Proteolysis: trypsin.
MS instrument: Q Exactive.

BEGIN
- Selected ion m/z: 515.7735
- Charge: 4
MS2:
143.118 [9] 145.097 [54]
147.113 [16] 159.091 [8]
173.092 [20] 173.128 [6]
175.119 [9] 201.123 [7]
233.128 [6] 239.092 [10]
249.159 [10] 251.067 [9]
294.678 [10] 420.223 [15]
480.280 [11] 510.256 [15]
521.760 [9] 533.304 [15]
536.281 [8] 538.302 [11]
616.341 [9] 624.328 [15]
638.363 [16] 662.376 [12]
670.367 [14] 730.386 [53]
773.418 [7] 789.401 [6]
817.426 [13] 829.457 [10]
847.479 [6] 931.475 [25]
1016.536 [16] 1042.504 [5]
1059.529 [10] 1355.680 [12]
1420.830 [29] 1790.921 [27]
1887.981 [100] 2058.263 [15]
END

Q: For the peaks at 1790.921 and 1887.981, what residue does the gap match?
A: A difference of 97.060 is observed; it matches proline (P), residue mass 97.053.

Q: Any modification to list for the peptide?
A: Modifications to report: none.

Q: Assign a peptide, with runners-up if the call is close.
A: {"TAPYKNVNIQNFHISWK": 0.99}

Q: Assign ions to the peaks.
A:
m/z 1887.981: y15
m/z 145.097: a2
m/z 1790.921: y14
m/z 931.475: y7
m/z 173.092: b2
m/z 147.113: y1
m/z 533.304: y4
m/z 420.223: y3
m/z 670.367: y5
m/z 817.426: y6
m/z 1059.529: y8
m/z 521.760: y8-NH3++
m/z 159.091: W immonium
m/z 201.123: int IS
m/z 173.128: int IS-CO
m/z 1042.504: y8-NH3

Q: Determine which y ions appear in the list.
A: y1, y3, y4, y5, y6, y7, y8, y14 and y15.